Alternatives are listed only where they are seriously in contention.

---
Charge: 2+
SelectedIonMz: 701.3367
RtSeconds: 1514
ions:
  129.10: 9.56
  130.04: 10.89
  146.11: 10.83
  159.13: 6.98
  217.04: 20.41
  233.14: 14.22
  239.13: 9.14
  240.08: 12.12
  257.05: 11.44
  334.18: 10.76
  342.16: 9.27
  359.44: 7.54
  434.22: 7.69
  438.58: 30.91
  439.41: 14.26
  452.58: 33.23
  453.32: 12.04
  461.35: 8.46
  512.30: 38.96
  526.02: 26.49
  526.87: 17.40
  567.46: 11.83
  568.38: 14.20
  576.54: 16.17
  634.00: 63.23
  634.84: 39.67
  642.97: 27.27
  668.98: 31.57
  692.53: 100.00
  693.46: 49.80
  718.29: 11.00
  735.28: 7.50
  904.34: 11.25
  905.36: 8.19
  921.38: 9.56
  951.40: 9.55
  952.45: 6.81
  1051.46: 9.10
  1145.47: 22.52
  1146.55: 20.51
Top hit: QQGHRQWFTDV
Match probability: 99%
Modified residues: none
Elemental formula: C62H88N20O18
Calculated mass: 1400.6585 Da
Precursor mass error: +0.2 ppm
Bond coverage: 7 of 10
What each peak is: y2 = 233.14, y3 = 334.18, y7 = 951.40, y9 = 1145.47, b2 = 257.05, b6 = 735.28, b7 = 921.38, b7^2+ = 461.35, b10^2+ = 642.97, b2-H2O = 239.13, b2-NH3 = 240.08, b4-NH3 = 434.22, b6-NH3 = 718.29, b7-NH3 = 904.34, b8-NH3 = 1051.46, prec-H2O^2+ = 692.53, W immonium = 159.13, b7-NH3 isotope = 905.36, y7 isotope = 952.45, y9 isotope = 1146.55

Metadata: Digestion protease: trypsin. Precursors were fragmented using HCD; instrument: Orbitrap Fusion. Fragments were measured at unit resolution, so match them within 0.5 m/z.